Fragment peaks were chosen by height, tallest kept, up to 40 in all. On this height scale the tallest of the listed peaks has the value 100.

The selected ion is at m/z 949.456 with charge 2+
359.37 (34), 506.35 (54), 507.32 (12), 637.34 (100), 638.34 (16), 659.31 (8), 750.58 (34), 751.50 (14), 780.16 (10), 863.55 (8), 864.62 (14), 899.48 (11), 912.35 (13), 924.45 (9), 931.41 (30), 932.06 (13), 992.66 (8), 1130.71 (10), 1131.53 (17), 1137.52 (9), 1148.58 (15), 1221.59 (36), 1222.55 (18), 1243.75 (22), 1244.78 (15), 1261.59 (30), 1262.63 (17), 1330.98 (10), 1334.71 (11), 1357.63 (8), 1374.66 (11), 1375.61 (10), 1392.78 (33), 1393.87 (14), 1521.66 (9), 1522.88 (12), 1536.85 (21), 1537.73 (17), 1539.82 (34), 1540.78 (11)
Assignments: {"y(3)": 359.37, "y(4)": 506.35, "y(5)": 637.34, "y(6)": 750.58, "y(7)": 863.55, "y(8)": 992.66, "y(10)": 1221.59, "y(11)": 1334.71, "y(13)": 1536.85, "b(10)": 1148.58, "b(11)": 1261.59, "b(12)": 1392.78, "b(13)": 1539.82, "b(6)-H2O": 659.31, "b(10)-H2O": 1130.71, "b(10)-NH3": 1131.53, "b(11)-H2O": 1243.75, "b(12)-H2O": 1374.66, "b(13)-H2O": 1521.66, "b(13)-NH3": 1522.88, "y(4)+i": 507.32, "y(5)+i": 638.34, "y(6)+i": 751.50, "y(10)+i": 1222.55, "b(11)-H2O+i": 1244.78, "b(11)+i": 1262.63, "b(12)-H2O+i": 1375.61, "b(12)+i": 1393.87, "y(13)+i": 1537.73, "b(13)+i": 1540.78}
Putative peptide: M[Oxidation]TISDIDNELIMFPSR [99%]
Modified residues: oxidation on M1
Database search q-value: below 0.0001
Observed mass: 1896.897 Da

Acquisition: The study's record names Bathymodiolus thermophilus and Bathymodiolus azoricus. Sample conditions: material: gill tissue. Digestion protease: trypsin. The fragment scans are low resolution (about ±0.5 m/z).